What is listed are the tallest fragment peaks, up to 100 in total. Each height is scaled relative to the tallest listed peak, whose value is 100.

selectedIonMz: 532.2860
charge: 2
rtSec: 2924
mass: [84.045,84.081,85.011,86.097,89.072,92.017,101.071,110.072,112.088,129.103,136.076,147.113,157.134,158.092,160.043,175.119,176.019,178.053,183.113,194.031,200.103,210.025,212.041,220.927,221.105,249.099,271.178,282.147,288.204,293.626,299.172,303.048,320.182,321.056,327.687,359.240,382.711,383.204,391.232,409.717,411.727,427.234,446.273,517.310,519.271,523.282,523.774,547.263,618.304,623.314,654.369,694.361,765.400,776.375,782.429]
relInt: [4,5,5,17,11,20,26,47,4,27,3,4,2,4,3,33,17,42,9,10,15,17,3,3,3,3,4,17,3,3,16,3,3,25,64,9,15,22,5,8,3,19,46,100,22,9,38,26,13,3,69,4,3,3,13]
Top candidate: (pyro)-QVAQHASALR [0.99]
Molecular formula: C45H74N16O14
Mass error: +0.4 ppm
Organism: Pseudomonas aeruginosa
Precursor neutral mass: 1062.557 Da
Stretches of unproven order: Q1-V2
Fragment ions:
175.119: y1
288.204: y2
359.240: y3
446.273: y4
517.310: y5
654.369: y6
327.687: y6^2
782.429: y7
427.234: y8^2
282.147: b3
547.263: b5
618.304: b6
776.375: b8
158.092: y1-NH3
271.178: y2-NH3
765.400: y7-NH3
382.711: y7-H2O^2
383.204: y7-NH3^2
84.045: a1
183.113: a2
519.271: a5
523.282: prec-H2O^2
523.774: prec-NH3^2
200.103: internal AQ
299.172: internal VAQ
86.097: Imm-L/I
101.071: Imm-Q
110.072: Imm-H
112.088: Imm-R-NH3

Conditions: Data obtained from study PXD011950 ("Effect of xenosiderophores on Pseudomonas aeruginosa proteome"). Sampled organism(s): Pseudomonas aeruginosa PAO1. The sample: strain: PAO1; material: cell lysate; medium: iron-starvation medium. The protease here was trypsin. MS/MS acquired on Q Exactive.